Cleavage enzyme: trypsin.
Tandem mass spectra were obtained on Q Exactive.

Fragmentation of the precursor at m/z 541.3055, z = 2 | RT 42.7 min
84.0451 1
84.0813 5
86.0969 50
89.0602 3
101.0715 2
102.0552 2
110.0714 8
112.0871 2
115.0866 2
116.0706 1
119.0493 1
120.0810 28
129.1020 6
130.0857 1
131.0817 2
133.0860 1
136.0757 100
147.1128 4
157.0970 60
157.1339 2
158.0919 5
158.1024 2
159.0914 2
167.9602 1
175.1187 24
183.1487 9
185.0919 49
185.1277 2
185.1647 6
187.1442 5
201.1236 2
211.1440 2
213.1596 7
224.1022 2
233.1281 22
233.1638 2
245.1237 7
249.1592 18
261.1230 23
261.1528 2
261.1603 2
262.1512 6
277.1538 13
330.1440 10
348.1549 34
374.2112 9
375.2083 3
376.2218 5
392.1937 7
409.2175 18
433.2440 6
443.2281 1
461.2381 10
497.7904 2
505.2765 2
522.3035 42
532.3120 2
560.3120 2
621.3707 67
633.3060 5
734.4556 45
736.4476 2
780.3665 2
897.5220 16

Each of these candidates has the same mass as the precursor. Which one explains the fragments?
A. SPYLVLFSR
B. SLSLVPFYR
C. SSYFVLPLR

Result: A, SPYLVLFSR. Series b and y, matched ions: 12 for A, 3 for B and 2 for C.

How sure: secure, 99%
What each peak is:
86.0969 → imm L/I
112.0871 → imm R-NH3
120.0810 → imm F
136.0757 → imm Y
157.0970 → a2
158.0919 → y1-NH3
158.1024 → a2 isotope
175.1187 → y1
185.0919 → b2
185.1647 → int LV-CO
213.1596 → int LV
233.1281 → int PY-CO
233.1638 → int LF-CO
245.1237 → y2-NH3
249.1592 → int YL-CO
261.1230 → int PY
261.1603 → int LF
262.1512 → y2
277.1538 → int YL
330.1440 → b3-H2O
348.1549 → b3
376.2218 → int YLV
392.1937 → y3-NH3
409.2175 → y3
433.2440 → a4
443.2281 → b4-H2O
461.2381 → b4
497.7904 → y8(2+)
505.2765 → y4-NH3
522.3035 → y4
532.3120 → a5
560.3120 → b5
621.3707 → y5
734.4556 → y6
897.5220 → y7